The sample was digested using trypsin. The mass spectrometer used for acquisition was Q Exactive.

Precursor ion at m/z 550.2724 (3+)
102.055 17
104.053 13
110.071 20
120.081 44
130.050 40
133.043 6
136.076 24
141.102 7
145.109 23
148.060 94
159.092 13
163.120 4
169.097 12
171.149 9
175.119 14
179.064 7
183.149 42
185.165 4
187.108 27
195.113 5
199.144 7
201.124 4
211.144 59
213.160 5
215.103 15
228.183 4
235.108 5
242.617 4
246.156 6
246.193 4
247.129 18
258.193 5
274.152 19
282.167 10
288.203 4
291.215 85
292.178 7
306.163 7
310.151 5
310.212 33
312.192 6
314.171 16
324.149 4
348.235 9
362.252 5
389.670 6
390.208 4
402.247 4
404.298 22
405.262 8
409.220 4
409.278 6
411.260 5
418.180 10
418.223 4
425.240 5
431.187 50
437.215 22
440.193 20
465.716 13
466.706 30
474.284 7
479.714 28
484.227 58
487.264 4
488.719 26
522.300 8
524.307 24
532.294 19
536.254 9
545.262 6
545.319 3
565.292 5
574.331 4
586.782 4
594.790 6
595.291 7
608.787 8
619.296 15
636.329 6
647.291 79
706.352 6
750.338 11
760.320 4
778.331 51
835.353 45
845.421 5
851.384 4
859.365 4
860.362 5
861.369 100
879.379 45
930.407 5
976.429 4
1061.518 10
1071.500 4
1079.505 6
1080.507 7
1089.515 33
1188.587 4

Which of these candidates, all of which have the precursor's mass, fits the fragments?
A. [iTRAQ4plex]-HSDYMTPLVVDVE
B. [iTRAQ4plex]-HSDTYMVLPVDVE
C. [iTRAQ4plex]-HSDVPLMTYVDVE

Pick A, [iTRAQ4plex]-HSDYMTPLVVDVE.

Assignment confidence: near certain
Annotated peaks: 102.055 [imm(E)], 104.053 [imm(M)], 110.071 [imm(H)], 130.050 [y1-H2O], 136.076 [imm(Y)], 145.109 [intact tag], 148.060 [y1], 171.149 [internal VV-CO], 183.149 [internal PL-CO], 185.165 [internal LV-CO], 187.108 [internal VD-CO], 199.144 [internal VV], 211.144 [internal PL], 213.160 [internal LV], 215.103 [internal VD], 242.617 [b3++], 247.129 [y2], 282.167 [b1], 310.212 [internal PLV], 312.192 [internal TPL], 314.171 [internal VVD], 324.149 [b4++], 389.670 [b5++], 409.278 [internal PLVV], 411.260 [internal TPLV], 431.187 [b6-H2O++], 440.193 [b6++], 479.714 [b7-H2O++], 484.227 [b3], 488.719 [b7++], 524.307 [internal PLVVD], 536.254 [b8-H2O++], 545.262 [b8++], 594.790 [b9++], 595.291 [b9++ isotope], 619.296 [a4], 647.291 [b4], 750.338 [a5], 760.320 [b5-H2O], 778.331 [b5], 851.384 [a6], 861.369 [b6-H2O], 879.379 [b6], 976.429 [b7], 1061.518 [a8], 1071.500 [b8-H2O], 1089.515 [b8], 1188.587 [b9]